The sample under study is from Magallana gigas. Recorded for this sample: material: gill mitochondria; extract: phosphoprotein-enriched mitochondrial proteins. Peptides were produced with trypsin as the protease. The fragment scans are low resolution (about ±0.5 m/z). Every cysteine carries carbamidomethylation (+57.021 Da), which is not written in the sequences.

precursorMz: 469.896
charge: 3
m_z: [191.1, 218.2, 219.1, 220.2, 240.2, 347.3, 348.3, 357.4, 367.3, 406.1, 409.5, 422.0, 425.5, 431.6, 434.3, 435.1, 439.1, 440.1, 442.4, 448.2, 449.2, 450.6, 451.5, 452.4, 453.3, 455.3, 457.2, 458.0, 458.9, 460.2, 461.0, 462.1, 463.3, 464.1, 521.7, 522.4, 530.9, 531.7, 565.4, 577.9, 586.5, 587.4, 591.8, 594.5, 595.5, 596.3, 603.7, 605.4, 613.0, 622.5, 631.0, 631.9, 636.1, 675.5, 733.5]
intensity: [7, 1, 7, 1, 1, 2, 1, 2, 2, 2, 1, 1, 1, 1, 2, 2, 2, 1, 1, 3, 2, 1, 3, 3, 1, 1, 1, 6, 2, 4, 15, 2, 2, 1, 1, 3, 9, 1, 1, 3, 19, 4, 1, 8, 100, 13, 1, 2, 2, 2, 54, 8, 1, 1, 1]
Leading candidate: FAEQAQKEEAEK (prob. 0.99)
Mods: none
Elemental formula: C60H94N16O23
Calculated mass: 1406.6678 Da
Matched intensity: 61%
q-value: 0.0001
Observed mass: 1406.666 Da
Residues the ladder does not order: Q4-K7, E8-K12
Peak annotations: y10++ 595.5, y11++ 631.0, y10-H2O++ 586.5, y9++ 530.9, a2 191.1, b2 219.1, y5 605.4